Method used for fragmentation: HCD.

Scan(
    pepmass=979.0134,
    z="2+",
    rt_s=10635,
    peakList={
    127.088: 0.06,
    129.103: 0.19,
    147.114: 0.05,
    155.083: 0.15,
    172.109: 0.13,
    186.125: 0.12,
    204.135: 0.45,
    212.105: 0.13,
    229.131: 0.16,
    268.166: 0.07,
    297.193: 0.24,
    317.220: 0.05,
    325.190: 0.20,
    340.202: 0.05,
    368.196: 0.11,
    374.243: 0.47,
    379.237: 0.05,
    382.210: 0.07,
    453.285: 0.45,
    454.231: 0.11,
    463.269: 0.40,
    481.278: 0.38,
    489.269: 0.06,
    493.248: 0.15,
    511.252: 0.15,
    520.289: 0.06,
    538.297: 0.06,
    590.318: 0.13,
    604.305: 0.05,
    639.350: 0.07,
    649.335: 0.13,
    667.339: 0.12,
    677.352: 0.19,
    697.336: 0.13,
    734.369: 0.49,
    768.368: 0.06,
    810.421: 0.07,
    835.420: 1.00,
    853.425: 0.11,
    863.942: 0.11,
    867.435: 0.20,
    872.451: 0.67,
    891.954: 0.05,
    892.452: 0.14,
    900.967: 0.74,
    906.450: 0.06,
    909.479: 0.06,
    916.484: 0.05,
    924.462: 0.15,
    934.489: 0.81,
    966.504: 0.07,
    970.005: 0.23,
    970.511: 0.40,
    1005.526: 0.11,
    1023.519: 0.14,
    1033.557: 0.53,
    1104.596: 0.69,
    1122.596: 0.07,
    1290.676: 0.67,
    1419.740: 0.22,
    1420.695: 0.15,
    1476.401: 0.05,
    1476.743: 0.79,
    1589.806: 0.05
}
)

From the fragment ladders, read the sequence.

Converting the precursor at m/z 979.0134 (2+) to neutral mass gives 1956.012 Da.

y series, C-terminal residue first, counted from water plus a proton (19.018):
y1 147.114: +128.096 = K
y2 204.135: +57.021 = G
y3 317.220: +113.085 = L/I
y4 374.243: +57.023 = G
y5 489.269: +115.026 = D
y6 590.318: +101.049 = T
y7 677.352: +87.034 = S
y8 734.369: +57.017 = G
y9 835.420: +101.051 = T
y10 934.489: +99.069 = V
y11 1033.557: +99.068 = V
y12 1104.596: +71.039 = A
y13 1290.676: +186.080 = W
y? 1476.743: +186.067 = tentatively W, or A + D, or E + G, order unknown
Between the last y ion and the whole peptide (MH+): 480.28 = a stretch of undetermined residues

b ions: N-terminus first, starting mass one proton (1.007):
b? 368.196: +367.189 = a stretch of undetermined residues
b? 481.278: +113.082 = L/I
b? 538.297: +57.019 = G
b? 667.339: +129.042 = E
b? 853.425: +186.086 = W
b? 924.462: +71.037 = A
b? 1023.519: +99.057 = V
b? 1122.596: +99.077 = V

Sequence with mass gaps: <gap 367.189>LGEWAVVTGSTDGLGK. L = Leu or Ile.

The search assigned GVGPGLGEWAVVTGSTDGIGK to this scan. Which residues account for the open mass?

367.189 = GVGPG (calculated 367.186)
Peptide mass: 1955.995 Da (calculated).

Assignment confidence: 99%
Ions assigned: 127.088 = internal GP-CO | 129.103 = a2 | 147.114 = y1 | 155.083 = internal GP | 186.125 = a3 | 204.135 = y2 | 212.105 = internal GPG | 268.166 = internal PGL | 317.220 = y3 | 325.190 = internal GPGL | 340.202 = a5 | 368.196 = b5 | 374.243 = y4 | 453.285 = a6 | 454.231 = internal PGLGE | 463.269 = b6-H2O | 481.278 = b6 | 489.269 = y5 | 520.289 = b7-H2O | 538.297 = b7 | 590.318 = y6 | 639.350 = a8 | 649.335 = b8-H2O | 667.339 = b8 | 677.352 = y7 | 734.369 = y8 | 835.420 = y9 | 853.425 = b9 | 863.942 = y18-NH3 2+ | 872.451 = y18 2+ | 891.954 = y19-H2O 2+ | 892.452 = y19-NH3 2+ | 900.967 = y19 2+ | 906.450 = b10-H2O | 916.484 = y10-H2O | 924.462 = b10 | 934.489 = y10 | 970.005 = prec-H2O 2+ | 970.511 = prec-NH3 2+ | 1005.526 = b11-H2O | 1023.519 = b11 | 1033.557 = y11 | 1104.596 = y12 | 1122.596 = b12 | 1290.676 = y13 | 1419.740 = y14 | 1476.743 = y15 | 1589.806 = y16